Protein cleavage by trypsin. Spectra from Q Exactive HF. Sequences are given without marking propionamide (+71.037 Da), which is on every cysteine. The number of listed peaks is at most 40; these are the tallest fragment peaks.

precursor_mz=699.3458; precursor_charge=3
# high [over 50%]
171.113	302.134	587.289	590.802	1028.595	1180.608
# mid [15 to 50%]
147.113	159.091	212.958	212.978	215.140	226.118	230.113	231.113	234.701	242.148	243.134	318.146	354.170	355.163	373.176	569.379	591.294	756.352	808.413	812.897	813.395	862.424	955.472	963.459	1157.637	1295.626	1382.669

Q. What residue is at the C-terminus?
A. K, lysine.

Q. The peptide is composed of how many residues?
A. It contains 19 residues.

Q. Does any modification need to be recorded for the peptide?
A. No modifications to list.

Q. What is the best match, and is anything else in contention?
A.
#1 AVSDVLESDPQFGFEEAKK, probability 99%

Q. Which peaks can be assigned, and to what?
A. 147.113 = y1; 171.113 = b2; 215.140 = int. LE-CO; 226.118 = int. PQ; 243.134 = int. LE; 302.134 = int. VSD; 355.163 = b4-H2O; 373.176 = b4; 590.802 = y10 2+; 756.352 = y13 2+; 808.413 = y7; 812.897 = y14 2+; 813.395 = y14 2+ isotope; 862.424 = y15 2+; 955.472 = y8; 963.459 = y17 2+; 1180.608 = y10; 1295.626 = y11; 1382.669 = y12

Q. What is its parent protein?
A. 4'-phosphopantetheine phosphatase (PANK4, F1MLD0), residues 616 to 634.

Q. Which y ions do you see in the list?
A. y1, y7, y8, y10, y11, y12, y13, y14, y15 and y17.

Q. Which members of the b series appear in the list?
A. b2 and b4.

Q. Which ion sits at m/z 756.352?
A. Ion y13 2+ is the peak at m/z 756.352: the last 13 residues (ESDPQFGFEEAKK), charge 2+.